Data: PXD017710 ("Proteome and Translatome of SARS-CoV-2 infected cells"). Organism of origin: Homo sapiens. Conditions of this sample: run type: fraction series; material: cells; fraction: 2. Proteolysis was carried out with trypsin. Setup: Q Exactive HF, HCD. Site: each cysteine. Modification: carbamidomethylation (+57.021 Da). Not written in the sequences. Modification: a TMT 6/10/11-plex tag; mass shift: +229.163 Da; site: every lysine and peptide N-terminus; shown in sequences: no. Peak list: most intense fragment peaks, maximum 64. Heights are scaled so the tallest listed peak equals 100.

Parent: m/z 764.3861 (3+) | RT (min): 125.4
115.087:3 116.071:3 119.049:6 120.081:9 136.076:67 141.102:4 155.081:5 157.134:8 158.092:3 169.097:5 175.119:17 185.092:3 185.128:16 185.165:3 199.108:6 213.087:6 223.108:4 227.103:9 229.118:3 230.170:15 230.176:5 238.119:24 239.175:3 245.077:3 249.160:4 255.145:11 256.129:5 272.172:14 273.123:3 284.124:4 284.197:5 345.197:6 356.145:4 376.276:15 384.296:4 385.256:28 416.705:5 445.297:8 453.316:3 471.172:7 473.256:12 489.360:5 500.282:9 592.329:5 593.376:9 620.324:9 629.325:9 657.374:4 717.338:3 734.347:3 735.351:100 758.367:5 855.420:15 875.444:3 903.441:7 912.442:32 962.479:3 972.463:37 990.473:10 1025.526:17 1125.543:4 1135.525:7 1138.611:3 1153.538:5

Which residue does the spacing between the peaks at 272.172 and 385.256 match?
The observed gap, 113.084, agrees with the residue mass of leucine or isoleucine (L/I), 113.084.

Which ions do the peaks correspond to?
175.119 -> y1 +R, 272.172 -> y2 +P, 385.256 -> y3 +L, 500.282 -> y4 +D, 629.325 -> y5 +E, 758.367 -> y6 +E, 855.420 -> y7 +P, 912.442 -> y8 +G, 1025.526 -> y9 +I, 1138.611 -> y10 +I, 345.197 -> b1 +D, 473.256 -> b2 +Q, 620.324 -> b3 +F, 735.351 -> b4 +D, 903.441 -> b6 +PA, 990.473 -> b7 +S, 1153.538 -> b8 +Y, 158.092 -> y1-NH3, 255.145 -> y2-NH3, 717.338 -> b4-H2O, 972.463 -> b7-H2O, 1135.525 -> b8-H2O, 592.329 -> a3, 875.444 -> a6, 962.479 -> a7, 1125.543 -> a8, 141.102 -> int PA-CO, 155.081 -> int GP, 169.097 -> int PA, 185.092 -> int DP-CO, 199.108 -> int PE-CO, 213.087 -> int DP, 227.103 -> int PE, 229.118 -> int DL, 238.119 -> int PAS-H2O, 245.077 -> int ED, 256.129 -> int PAS, 284.124 -> int DPA, 284.197 -> int IIG, 356.145 -> int PEE, 471.172 -> int PEED, 120.081 -> immonium F, 136.076 -> immonium Y, 230.170 -> whole tag

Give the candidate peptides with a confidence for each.
- DQFDPASYIIGPEEDLPR (high, 99%)

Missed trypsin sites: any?
No site was missed.

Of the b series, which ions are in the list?
b1, b2, b3, b4, b6, b7 and b8.